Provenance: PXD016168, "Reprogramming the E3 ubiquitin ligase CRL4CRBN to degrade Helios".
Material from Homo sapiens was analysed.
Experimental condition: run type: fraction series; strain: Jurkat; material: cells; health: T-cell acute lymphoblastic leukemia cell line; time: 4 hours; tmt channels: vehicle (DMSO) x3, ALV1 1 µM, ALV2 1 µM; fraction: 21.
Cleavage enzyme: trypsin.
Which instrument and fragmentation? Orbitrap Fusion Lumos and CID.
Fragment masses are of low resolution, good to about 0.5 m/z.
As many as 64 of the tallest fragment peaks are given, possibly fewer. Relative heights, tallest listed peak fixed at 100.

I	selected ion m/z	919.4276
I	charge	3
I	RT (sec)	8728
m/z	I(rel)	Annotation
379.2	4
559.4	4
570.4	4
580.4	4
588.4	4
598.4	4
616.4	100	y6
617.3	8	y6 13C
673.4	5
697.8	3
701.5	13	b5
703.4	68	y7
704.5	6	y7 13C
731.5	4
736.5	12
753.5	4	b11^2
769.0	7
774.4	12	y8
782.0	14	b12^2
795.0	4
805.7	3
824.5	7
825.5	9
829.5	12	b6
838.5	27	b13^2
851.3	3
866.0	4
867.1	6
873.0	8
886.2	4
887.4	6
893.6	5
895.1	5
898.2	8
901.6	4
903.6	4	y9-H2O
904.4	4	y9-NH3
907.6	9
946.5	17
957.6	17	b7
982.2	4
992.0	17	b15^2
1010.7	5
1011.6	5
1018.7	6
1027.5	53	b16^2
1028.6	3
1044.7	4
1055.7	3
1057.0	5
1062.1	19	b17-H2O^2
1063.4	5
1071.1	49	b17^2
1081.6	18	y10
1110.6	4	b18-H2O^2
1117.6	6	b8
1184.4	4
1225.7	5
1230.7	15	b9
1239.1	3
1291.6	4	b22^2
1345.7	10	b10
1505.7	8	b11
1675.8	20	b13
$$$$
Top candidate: (tmt)-VEDGAQQC(cam)LDC(cam)GLC(cam)FASPGSLSR, 0.99
Modified residues: a TMT 6/10/11-plex tag on the N-terminus, carbamidomethylation on C8, carbamidomethylation on C11 and carbamidomethylation on C14; Formula: C110[13C]4H183N32[15N]O40S3; Theoretical neutral mass: 2755.2567 Da; Mass error: +1.6 ppm; Cleavages seen: 13 of 22; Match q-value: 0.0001; Species: Homo sapiens; Observed mass: 2755.261 Da; Stretches of unproven order: V1-A5, C14-F15, P18-S22